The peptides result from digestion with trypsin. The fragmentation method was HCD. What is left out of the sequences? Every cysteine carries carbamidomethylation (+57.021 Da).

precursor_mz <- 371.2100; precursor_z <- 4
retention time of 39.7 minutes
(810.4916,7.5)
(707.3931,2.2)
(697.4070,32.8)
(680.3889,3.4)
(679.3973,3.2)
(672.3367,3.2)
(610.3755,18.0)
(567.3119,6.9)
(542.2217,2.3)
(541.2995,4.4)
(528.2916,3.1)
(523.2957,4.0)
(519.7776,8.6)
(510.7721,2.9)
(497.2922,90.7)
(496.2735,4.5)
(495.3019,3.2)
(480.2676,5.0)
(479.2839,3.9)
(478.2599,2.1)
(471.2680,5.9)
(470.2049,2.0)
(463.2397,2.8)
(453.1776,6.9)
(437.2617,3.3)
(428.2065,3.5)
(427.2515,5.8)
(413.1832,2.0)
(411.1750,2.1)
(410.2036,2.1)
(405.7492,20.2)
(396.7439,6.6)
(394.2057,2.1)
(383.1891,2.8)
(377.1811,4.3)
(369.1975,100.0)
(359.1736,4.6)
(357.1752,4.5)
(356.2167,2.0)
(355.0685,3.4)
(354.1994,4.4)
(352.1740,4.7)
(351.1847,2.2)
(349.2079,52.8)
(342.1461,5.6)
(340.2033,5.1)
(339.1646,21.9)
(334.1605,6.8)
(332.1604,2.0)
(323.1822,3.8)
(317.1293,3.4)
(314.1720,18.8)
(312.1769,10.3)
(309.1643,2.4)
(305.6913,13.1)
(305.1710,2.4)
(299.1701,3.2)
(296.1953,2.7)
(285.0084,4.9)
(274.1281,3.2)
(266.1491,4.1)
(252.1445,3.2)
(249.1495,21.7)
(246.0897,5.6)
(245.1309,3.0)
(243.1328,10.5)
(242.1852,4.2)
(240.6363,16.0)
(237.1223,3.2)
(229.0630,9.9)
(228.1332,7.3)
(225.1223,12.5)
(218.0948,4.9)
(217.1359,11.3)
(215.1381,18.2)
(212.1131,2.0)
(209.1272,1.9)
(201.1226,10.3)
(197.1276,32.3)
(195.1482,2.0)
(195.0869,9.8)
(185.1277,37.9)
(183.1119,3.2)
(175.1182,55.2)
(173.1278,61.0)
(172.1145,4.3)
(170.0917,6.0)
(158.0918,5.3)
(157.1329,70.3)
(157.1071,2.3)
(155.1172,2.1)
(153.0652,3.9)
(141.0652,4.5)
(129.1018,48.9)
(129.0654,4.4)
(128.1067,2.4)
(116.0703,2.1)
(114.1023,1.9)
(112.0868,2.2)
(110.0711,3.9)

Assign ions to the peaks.
110.0711 imm(H) | 112.0868 imm(R-17) | 157.1071 y1-18 | 157.1329 a2 | 158.0918 y1-17 | 173.1278 internal LS-28 | 175.1182 y1 | 183.1119 internal LS-18 | 185.1277 b2 | 195.0869 internal GH | 201.1226 internal LS | 215.1381 internal LE-28 | 217.1359 internal ML-28 | 218.0948 internal NM-28 | 225.1223 internal LE-18 | 228.1332 internal LN | 240.6363 y4-17(2+) | 242.1852 internal LK | 243.1328 internal LE | 245.1309 internal ML | 246.0897 internal NM | 249.1495 y4(2+) | 305.6913 y5(2+) | 312.1769 y2 | 314.1720 b3 | 323.1822 internal KGH | 332.1604 internal MLS | 339.1646 internal ELN-18 | 340.2033 y6-18(2+) | 349.2079 y6(2+) | 351.1847 y3-18 | 352.1740 y3-17 | 356.2167 internal LEL | 357.1752 internal ELN | 359.1736 internal LNM | 369.1975 y3 | 396.7439 y7-18(2+) | 405.7492 y7(2+) | 427.2515 b4 | 471.2680 y8(2+) | 479.2839 y4-18 | 480.2676 y4-17 | 497.2922 y4 | 519.7776 y9-17(2+) | 528.2916 y9(2+) | 541.2995 b5 | 610.3755 y5 | 672.3367 b6 | 679.3973 y6-18 | 697.4070 y6 | 810.4916 y7

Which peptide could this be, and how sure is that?
ALELNMLSLKGHR (0.99)

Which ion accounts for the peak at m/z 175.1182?
Peak at m/z 175.1182, assigned y1: the last residue (R), charge 1+.

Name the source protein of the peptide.
Phosphoserine aminotransferase (PSAT1, Q9Y617), residues 324 to 336.